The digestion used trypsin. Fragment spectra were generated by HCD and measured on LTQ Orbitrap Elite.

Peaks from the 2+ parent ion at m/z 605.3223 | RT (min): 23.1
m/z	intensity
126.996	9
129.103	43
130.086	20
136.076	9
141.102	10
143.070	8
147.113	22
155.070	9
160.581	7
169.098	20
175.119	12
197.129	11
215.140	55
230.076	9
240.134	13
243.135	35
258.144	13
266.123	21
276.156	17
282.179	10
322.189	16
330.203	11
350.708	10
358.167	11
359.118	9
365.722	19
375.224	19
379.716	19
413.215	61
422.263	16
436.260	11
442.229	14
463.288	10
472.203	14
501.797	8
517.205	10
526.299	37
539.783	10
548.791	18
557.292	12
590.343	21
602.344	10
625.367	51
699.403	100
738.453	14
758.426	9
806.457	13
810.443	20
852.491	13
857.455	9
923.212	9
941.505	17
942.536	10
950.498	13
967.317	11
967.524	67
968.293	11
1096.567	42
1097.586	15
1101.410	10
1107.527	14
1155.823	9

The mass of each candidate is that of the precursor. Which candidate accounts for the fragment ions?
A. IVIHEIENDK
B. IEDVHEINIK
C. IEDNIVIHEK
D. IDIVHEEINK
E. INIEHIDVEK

C - IEDNIVIHEK. Matched ions (b and y): 3 for A, 7 for B, 12 for C, 3 for D and 5 for E.

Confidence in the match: 90%
Interpreted peaks:
y1-18 129.103
y1-17 130.086
y1 147.113
a2 215.140
internal DN 230.076
b2 243.135
y2-18 258.144
y2 276.156
internal EDN 359.118
y3 413.215
internal DNIV 442.229
b4 472.203
y4 526.299
y9-18^2 539.783
y9^2 548.791
y5 625.367
y6 738.453
y7 852.491
y8-17 950.498
y8 967.524
y9 1096.567